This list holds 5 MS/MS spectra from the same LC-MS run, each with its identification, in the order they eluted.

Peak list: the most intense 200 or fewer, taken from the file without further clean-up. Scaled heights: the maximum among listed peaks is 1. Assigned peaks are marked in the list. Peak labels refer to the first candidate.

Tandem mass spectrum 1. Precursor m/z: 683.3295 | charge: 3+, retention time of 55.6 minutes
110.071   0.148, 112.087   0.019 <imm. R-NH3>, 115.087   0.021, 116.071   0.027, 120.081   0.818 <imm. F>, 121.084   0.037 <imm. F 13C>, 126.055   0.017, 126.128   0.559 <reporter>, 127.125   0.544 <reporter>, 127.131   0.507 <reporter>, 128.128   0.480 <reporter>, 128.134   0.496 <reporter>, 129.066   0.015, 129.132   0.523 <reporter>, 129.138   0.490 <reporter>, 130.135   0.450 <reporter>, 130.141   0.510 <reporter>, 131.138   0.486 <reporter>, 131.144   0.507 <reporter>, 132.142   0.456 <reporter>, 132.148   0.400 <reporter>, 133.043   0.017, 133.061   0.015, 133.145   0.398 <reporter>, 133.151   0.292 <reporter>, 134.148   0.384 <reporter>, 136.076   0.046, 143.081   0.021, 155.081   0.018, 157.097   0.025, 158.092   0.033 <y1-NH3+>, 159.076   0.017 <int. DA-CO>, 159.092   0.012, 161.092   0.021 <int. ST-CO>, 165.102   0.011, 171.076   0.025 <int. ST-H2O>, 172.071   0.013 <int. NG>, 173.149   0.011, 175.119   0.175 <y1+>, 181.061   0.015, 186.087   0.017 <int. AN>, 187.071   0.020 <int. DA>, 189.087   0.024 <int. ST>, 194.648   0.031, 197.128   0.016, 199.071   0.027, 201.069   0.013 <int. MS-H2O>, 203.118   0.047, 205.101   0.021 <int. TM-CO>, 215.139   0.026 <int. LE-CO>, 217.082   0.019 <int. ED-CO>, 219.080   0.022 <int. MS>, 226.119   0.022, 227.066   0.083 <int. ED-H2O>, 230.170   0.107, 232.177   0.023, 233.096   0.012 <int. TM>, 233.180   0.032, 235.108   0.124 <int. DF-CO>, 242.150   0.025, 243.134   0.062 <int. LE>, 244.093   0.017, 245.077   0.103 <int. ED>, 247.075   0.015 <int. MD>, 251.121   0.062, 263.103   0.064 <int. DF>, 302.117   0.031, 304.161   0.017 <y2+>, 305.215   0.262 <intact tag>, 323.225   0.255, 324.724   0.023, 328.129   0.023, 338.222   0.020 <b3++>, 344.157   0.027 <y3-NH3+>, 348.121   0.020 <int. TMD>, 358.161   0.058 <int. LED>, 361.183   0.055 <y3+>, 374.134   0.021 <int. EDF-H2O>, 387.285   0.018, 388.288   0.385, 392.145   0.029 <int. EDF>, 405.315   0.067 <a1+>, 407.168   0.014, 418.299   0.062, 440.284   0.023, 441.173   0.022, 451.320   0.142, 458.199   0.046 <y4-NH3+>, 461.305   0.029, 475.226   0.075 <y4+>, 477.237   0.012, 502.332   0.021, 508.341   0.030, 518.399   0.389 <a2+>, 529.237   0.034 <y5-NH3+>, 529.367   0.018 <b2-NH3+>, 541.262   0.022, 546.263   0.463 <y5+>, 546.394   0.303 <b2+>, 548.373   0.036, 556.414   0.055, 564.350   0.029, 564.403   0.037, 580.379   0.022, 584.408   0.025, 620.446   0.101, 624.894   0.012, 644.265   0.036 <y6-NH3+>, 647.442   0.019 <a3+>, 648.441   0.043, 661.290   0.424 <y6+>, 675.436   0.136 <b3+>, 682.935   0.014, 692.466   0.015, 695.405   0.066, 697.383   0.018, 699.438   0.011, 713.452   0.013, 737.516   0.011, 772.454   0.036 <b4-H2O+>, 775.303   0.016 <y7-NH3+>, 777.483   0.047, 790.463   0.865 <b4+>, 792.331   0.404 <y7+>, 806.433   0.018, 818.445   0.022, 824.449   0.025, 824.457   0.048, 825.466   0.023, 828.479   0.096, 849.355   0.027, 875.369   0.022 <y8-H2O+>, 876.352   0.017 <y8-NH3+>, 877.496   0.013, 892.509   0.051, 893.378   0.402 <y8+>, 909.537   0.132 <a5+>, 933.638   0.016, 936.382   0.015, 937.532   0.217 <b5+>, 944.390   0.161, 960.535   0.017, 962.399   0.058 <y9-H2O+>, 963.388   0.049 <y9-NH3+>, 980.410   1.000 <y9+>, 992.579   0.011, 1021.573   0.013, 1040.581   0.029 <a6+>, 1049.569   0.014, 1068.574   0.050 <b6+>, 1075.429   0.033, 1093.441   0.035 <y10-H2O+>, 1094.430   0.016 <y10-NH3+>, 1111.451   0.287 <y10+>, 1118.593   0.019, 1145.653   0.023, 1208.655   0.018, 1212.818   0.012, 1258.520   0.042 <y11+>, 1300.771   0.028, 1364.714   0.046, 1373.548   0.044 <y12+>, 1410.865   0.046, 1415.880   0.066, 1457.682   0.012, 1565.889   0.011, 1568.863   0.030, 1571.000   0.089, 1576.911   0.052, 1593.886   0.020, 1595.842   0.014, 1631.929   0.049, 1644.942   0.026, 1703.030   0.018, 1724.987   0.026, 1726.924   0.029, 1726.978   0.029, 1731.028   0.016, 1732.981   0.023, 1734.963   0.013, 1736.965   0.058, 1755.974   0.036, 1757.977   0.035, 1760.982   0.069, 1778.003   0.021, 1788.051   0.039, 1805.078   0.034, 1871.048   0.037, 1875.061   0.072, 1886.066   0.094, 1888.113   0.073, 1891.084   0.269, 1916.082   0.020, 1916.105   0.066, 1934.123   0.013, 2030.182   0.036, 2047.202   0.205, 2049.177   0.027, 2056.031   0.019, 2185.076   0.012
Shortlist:
  K(tmtpro)LEDFMSTMDANGER (95%)
Formula: C79[13C]7H139N21[15N]2O30S2
Intensity explained: 75%
Bond coverage: 13 of 14
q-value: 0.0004
Neutral mass: 2046.967 Da

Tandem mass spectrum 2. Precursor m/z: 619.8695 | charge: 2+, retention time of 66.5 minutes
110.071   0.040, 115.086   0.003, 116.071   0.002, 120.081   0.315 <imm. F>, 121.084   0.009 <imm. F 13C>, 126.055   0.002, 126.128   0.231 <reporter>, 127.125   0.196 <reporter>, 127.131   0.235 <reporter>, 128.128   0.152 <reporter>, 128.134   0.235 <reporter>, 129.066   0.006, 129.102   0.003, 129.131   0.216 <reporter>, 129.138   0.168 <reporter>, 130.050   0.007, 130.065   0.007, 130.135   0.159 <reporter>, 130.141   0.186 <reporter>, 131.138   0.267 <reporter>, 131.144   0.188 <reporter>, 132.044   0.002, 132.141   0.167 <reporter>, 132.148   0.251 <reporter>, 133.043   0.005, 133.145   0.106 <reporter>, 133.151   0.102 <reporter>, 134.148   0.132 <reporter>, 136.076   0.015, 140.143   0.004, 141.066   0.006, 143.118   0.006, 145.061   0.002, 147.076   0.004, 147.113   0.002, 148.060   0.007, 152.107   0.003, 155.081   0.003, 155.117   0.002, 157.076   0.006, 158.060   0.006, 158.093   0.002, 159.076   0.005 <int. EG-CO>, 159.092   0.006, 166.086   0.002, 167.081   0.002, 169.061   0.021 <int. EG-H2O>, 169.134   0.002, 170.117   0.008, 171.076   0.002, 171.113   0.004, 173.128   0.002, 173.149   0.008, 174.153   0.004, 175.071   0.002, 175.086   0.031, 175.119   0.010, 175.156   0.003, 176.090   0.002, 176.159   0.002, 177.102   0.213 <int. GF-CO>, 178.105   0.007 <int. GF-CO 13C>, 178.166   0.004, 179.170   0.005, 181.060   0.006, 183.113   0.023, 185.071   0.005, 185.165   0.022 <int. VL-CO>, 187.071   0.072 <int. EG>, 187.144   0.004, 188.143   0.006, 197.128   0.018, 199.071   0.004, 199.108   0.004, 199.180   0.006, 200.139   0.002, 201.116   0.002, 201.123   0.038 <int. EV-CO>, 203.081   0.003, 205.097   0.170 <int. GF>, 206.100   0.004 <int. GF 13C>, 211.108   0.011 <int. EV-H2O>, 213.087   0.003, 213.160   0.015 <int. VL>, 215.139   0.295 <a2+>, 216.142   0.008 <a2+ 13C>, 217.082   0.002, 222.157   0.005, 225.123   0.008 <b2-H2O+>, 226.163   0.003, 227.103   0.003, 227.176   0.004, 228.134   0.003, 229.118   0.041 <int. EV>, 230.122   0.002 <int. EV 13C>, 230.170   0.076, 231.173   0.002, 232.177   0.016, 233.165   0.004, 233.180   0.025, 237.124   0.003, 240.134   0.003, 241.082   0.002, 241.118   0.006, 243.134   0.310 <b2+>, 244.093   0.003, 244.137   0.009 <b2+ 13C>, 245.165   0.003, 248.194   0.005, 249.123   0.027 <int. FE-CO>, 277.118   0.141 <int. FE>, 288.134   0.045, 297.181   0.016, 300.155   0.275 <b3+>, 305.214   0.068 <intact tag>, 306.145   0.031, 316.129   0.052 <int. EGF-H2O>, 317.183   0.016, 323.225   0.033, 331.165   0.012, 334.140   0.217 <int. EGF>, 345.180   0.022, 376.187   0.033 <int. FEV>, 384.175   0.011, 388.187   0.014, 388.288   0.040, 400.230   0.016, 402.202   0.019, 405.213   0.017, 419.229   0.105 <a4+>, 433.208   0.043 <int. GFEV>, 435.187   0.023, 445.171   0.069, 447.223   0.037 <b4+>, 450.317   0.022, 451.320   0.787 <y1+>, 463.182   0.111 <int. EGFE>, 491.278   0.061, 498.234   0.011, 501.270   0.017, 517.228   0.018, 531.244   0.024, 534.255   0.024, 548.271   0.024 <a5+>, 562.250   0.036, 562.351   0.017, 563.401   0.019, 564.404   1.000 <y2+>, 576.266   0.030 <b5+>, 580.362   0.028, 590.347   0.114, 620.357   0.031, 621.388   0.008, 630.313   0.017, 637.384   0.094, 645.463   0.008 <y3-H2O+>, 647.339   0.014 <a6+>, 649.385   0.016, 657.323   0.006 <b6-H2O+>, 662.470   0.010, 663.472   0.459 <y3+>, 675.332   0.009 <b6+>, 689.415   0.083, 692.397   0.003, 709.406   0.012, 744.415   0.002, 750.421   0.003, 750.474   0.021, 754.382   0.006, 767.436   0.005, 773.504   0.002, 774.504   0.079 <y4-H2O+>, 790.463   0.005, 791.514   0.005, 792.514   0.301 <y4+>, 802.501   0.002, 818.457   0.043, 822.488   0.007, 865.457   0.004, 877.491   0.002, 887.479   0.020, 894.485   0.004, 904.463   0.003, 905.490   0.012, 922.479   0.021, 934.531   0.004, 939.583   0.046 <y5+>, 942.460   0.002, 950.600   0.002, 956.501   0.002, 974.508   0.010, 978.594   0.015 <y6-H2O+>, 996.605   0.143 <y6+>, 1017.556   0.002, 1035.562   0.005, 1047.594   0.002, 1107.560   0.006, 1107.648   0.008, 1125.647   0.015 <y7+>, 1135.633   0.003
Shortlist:
  IEGFEVLK(tmtpro) (99%)
Formula: C52[13C]7H96N10[15N]2O16
Intensity explained: 83%
Bond coverage: 7 of 7
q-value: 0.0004
Neutral mass: 1237.724 Da

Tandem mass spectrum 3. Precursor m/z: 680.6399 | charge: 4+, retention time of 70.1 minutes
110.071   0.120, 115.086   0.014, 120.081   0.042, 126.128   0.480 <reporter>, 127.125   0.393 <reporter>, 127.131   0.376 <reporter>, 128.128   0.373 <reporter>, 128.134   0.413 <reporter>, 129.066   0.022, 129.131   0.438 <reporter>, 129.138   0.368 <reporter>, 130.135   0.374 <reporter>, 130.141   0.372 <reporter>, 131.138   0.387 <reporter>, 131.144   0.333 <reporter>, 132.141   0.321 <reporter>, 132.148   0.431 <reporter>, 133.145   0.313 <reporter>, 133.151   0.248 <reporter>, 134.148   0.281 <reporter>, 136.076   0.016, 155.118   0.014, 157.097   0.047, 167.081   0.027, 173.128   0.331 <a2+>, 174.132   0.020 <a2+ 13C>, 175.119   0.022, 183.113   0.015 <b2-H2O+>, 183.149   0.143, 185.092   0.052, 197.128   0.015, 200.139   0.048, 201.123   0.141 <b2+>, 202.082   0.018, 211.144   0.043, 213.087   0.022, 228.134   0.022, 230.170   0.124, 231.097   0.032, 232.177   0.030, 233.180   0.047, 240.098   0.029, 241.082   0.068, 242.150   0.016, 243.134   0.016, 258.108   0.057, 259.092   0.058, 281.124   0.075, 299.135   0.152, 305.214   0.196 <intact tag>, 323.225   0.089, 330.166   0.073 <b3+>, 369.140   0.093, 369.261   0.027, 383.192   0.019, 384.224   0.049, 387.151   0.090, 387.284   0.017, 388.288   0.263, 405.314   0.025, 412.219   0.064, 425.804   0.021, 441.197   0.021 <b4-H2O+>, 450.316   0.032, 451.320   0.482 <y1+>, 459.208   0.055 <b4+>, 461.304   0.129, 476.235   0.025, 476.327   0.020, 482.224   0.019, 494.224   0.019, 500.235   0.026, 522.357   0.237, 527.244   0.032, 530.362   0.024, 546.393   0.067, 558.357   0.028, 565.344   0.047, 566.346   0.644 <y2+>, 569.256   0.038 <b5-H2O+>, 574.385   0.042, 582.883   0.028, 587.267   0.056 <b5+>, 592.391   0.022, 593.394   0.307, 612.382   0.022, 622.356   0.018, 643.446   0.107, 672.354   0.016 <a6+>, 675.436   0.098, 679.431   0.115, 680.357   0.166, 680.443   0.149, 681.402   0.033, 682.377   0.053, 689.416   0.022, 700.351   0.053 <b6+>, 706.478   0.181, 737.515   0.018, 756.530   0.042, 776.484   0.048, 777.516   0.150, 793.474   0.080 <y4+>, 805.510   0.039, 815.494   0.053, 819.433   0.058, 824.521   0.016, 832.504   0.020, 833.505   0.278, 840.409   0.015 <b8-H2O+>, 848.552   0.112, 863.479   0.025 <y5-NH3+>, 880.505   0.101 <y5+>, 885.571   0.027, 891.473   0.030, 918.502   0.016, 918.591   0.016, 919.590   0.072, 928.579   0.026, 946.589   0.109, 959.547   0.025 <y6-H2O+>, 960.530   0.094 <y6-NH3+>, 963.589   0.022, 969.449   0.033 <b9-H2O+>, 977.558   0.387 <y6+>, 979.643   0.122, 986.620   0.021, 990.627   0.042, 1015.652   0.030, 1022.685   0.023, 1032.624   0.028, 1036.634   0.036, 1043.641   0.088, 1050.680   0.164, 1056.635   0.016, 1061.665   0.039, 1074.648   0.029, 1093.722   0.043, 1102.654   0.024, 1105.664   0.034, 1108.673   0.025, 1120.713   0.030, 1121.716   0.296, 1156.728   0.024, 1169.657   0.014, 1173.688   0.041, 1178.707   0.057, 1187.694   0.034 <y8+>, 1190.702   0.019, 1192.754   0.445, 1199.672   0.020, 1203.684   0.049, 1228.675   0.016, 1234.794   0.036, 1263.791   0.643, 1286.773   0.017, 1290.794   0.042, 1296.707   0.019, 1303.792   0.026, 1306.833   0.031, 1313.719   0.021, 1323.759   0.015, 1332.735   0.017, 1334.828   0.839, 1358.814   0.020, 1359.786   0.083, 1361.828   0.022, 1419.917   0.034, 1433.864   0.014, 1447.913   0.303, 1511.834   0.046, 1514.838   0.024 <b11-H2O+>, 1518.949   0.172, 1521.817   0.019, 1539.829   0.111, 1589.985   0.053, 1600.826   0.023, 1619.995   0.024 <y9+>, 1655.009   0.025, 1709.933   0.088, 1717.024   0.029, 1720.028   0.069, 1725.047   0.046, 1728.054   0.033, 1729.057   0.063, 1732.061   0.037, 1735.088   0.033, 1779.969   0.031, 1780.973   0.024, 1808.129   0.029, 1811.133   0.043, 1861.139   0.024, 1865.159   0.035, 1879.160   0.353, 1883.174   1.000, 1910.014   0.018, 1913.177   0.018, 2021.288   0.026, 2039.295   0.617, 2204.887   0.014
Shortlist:
  SIEEQLGTEIK(tmtpro)PIPSNIDK(tmtpro) (99%)
Formula: C108[13C]14H205N25[15N]4O39
Intensity explained: 42%
Bond coverage: 12 of 18
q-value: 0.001
Neutral mass: 2718.530 Da

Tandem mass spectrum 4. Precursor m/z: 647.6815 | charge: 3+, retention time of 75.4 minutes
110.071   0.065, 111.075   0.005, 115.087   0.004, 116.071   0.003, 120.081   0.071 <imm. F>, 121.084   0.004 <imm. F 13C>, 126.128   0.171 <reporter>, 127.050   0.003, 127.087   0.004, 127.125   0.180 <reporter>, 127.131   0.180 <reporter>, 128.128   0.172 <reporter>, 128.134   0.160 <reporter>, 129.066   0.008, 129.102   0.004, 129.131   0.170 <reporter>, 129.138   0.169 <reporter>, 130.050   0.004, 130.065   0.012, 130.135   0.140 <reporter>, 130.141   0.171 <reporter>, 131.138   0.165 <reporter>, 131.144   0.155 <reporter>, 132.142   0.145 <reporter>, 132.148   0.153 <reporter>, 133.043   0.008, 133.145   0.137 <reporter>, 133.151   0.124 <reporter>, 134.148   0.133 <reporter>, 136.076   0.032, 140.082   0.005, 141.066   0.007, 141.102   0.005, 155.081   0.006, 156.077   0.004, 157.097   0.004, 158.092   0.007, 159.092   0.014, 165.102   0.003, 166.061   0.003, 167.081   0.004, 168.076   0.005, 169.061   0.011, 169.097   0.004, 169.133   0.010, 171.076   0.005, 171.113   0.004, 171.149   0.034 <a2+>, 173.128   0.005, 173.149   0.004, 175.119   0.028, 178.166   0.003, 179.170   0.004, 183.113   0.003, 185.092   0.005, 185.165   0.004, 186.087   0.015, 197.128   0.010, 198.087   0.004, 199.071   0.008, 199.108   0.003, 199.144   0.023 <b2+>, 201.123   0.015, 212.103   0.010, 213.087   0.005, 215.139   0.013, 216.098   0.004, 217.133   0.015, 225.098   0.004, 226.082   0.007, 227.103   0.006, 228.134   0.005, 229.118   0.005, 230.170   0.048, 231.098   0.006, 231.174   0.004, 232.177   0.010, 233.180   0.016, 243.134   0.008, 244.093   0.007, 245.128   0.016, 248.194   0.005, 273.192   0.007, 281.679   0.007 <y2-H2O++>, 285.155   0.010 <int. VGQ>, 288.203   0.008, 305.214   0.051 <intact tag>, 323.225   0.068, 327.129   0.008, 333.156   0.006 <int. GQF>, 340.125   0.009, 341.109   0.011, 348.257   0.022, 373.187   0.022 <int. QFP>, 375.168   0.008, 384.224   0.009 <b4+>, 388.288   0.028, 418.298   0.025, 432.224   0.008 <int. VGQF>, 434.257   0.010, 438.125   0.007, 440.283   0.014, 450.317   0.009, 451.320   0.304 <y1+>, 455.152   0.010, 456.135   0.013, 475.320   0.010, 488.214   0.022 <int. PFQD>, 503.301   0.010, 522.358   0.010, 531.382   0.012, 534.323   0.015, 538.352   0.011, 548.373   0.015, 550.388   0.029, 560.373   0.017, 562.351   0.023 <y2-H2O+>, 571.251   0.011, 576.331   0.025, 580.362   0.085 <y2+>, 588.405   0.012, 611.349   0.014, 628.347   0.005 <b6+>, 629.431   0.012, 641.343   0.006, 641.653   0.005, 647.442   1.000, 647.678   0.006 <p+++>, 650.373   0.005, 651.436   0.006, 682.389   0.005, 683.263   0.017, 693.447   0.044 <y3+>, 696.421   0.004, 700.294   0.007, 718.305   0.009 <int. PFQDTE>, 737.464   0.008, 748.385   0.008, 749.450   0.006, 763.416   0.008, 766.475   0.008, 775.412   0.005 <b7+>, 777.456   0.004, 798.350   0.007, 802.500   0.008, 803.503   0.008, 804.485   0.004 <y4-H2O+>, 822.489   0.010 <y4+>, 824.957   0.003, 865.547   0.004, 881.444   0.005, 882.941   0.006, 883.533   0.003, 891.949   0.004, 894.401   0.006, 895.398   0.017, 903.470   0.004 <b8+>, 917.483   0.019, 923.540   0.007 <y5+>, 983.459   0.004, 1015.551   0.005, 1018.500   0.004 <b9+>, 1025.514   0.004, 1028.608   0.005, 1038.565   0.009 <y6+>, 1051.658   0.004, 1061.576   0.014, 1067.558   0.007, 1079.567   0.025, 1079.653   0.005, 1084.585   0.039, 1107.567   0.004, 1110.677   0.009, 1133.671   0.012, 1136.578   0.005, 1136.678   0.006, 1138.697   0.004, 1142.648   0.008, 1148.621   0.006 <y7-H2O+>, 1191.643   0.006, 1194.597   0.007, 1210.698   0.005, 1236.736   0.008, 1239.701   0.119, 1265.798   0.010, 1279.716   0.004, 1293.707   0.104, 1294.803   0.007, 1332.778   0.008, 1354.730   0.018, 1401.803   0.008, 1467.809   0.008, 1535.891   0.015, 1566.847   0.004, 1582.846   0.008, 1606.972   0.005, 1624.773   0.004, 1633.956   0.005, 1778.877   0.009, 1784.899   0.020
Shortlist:
  VVGQFPFQDTELEK(tmtpro) (99%)
Formula: C83[13C]7H138N18[15N]2O27
Intensity explained: 55%
Bond coverage: 10 of 13
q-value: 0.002
Neutral mass: 1940.023 Da

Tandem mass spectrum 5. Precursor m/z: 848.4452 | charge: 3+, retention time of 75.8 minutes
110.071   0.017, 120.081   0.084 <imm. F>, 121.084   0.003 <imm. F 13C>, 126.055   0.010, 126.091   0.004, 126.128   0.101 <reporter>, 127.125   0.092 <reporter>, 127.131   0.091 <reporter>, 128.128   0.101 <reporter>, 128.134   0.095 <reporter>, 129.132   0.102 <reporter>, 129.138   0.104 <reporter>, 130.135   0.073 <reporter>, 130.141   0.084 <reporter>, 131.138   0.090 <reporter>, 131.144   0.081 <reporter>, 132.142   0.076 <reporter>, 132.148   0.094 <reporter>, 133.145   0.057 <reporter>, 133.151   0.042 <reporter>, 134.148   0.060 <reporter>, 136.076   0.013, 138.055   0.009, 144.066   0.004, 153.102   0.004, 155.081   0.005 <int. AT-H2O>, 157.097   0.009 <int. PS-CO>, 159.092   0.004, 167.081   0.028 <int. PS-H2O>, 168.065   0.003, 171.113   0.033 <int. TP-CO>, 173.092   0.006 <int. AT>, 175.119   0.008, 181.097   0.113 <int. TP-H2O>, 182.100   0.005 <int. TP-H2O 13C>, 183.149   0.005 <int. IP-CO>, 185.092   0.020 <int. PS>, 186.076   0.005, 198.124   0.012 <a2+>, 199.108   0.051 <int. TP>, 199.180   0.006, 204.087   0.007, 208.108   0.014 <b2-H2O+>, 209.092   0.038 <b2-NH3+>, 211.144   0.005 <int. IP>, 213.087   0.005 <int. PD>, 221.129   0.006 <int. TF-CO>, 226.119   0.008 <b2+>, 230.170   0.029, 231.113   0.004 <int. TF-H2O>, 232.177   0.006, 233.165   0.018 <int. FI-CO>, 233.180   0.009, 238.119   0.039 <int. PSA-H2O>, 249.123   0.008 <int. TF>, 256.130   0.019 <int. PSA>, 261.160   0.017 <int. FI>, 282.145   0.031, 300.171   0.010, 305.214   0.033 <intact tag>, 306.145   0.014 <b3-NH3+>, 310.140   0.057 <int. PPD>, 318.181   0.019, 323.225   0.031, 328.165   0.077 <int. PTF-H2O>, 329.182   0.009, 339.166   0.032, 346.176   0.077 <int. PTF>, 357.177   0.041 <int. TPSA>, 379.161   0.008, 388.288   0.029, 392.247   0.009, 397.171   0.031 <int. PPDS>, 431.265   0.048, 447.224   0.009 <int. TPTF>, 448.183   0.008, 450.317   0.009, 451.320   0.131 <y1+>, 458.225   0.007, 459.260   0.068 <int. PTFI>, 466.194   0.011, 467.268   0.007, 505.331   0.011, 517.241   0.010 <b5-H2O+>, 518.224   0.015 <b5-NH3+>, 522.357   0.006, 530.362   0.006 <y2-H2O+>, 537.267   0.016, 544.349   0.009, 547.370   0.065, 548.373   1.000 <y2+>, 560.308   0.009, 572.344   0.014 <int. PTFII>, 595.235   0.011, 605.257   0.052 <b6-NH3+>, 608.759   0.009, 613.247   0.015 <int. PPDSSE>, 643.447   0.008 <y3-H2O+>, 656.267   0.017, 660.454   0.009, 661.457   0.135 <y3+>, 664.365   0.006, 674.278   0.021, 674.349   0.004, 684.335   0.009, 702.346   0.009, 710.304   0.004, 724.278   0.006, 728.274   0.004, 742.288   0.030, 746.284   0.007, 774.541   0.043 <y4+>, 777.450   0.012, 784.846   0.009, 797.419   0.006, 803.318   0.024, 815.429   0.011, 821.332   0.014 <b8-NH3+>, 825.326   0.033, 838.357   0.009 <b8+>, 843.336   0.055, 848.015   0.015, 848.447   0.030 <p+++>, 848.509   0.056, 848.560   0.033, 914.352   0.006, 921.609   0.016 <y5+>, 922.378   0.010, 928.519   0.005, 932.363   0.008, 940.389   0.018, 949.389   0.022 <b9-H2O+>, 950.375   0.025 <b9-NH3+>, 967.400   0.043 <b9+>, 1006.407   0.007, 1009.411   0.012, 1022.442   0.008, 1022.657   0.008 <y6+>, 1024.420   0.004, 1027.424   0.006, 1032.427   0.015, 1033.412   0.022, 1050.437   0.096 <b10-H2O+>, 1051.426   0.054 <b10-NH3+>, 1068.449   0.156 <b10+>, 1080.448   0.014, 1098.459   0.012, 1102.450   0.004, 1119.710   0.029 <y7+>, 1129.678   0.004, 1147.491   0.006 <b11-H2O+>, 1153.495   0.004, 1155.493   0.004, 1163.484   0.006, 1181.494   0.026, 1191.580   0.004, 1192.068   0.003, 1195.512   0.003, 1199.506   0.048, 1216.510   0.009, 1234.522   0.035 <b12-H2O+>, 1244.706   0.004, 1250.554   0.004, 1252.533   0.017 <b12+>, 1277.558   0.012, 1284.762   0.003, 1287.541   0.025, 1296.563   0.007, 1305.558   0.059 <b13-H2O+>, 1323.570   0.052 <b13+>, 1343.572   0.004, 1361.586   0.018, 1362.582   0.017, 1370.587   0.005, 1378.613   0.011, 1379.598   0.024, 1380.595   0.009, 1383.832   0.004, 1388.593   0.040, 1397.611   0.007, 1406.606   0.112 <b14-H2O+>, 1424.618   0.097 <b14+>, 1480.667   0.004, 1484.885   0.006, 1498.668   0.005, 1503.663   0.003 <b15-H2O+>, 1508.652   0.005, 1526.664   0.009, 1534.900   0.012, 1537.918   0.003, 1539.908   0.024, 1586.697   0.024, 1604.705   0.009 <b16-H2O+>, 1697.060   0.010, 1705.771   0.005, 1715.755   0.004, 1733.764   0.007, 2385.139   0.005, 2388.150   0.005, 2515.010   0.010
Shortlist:
  QPPPDSSEETPSATPTFIIPK(tmtpro) (99%)
Formula: C108[13C]7H180N24[15N]2O38
Intensity explained: 75%
Bond coverage: 13 of 20
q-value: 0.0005
Neutral mass: 2542.314 Da

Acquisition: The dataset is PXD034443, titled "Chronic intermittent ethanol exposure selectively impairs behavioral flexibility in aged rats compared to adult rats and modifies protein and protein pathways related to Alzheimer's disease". Sample: Rattus norvegicus. Conditions of this sample: material: hippocampus; time: young adult (8 weeks old at start); tmt mix: ethanol gavage and water gavage rats; fraction: 20. Digestion was done with trypsin. Tandem mass spectra were obtained on Q Exactive HF.